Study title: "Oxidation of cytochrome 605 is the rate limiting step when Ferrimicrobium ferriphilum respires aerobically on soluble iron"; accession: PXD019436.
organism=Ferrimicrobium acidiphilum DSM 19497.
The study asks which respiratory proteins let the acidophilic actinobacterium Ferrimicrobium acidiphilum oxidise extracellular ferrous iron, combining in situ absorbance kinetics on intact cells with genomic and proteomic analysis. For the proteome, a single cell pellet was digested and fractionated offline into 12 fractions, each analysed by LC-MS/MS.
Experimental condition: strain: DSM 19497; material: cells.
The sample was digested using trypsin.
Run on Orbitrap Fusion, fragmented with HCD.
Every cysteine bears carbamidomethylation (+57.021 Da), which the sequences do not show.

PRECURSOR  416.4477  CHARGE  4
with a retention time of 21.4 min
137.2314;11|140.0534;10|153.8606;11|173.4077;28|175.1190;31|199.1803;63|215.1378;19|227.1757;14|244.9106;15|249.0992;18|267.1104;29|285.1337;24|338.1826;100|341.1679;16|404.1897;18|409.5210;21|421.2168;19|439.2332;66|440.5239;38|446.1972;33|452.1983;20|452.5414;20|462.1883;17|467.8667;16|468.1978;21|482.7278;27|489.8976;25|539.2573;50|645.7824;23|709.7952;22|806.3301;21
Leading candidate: LLEHFHEGNM(ox)TYR, highly likely
Theoretical neutral mass: 1661.7620 Da | Explained intensity: 51% | Bond coverage: 5 of 12 | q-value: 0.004 | Taxon: Ferrimicrobium acidiphilum | Observed mass: 1661.762 Da | Order taken from the database: E3-N9
Peak annotations:
m/z 175.1190: y1
m/z 338.1826: y2
m/z 439.2332: y3
m/z 227.1757: b2
m/z 539.2573: b9²⁺
m/z 421.2168: y3-H2O
m/z 709.7952: y11-H2O²⁺
m/z 199.1803: a2
m/z 249.0992: int(EH-H2O)
m/z 267.1104: int(EH)
m/z 285.1337: int(HF)